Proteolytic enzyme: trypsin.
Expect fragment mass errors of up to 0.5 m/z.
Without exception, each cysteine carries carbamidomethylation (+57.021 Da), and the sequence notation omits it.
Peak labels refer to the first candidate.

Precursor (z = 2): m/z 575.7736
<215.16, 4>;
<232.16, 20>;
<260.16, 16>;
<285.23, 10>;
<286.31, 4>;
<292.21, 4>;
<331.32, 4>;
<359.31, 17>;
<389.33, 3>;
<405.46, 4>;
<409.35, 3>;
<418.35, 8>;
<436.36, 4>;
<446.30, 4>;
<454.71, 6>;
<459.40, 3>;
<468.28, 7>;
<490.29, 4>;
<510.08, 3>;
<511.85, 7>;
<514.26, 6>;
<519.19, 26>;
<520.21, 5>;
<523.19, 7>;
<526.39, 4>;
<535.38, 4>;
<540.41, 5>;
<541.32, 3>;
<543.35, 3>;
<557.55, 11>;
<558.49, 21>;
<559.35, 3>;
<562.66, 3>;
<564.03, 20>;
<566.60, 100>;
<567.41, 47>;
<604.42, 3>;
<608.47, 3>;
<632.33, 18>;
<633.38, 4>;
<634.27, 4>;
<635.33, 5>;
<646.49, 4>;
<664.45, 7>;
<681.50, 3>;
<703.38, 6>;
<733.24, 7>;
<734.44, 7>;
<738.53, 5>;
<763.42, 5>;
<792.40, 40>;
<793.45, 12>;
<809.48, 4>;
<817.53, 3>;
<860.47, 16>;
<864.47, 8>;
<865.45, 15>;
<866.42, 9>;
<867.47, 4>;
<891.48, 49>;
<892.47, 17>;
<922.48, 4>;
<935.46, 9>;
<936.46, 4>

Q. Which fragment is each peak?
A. 418.35 is y3, 792.40 is y6, 891.48 is y7, 446.30 is y7^2+, 260.16 is b2, 359.31 is b3, 232.16 is a2, 519.19 is b4 or y4, 632.33 is y5 or b5, 566.60 is p-18^2+, 793.45 is y6 isotope, 892.47 is y7 isotope

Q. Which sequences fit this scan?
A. CVVCLTNER
Certainty: very likely
Could also be: none found

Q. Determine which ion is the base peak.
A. m/z 566.60 = p-18^2+; the whole peptide after loss of water.

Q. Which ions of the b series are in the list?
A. b2 and b3.

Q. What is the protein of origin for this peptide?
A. RING-type E3 ubiquitin transferase (A0A8W8KBT2), residues 330 to 338; number of other genes with the same peptide: 3.